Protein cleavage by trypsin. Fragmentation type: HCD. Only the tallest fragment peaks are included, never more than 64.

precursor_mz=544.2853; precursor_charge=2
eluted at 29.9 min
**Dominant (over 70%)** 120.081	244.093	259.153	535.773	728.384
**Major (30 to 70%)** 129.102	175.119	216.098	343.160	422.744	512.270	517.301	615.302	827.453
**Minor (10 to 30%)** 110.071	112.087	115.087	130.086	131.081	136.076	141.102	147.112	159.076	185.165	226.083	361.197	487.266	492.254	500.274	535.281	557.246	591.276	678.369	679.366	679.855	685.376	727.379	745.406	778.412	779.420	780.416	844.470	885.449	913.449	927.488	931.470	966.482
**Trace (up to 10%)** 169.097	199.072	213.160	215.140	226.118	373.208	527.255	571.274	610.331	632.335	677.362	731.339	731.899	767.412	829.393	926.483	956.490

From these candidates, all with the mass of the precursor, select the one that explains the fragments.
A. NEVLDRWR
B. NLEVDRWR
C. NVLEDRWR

Option A. A count of matched b and y ions gives 14 for A, 8 for B and 8 for C.

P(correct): 0.99
Marked peaks: 112.087 [imm(R-NH3)], 175.119 [y1], 185.165 [internal-VL-CO], 213.160 [internal-VL], 216.098 [a2], 226.083 [b2-H2O], 244.093 [b2], 343.160 [b3], 361.197 [y2], 373.208 [y5²⁺], 422.744 [y6²⁺], 487.266 [y7²⁺], 500.274 [y3-NH3], 517.301 [y3], 535.281 [prec-H2O²⁺], 535.773 [prec-NH3²⁺], 571.274 [b5], 615.302 [y4-NH3], 632.335 [y4], 727.379 [b6], 728.384 [y5-NH3], 745.406 [y5], 827.453 [y6-NH3], 844.470 [y6], 913.449 [b7], 956.490 [y7-NH3]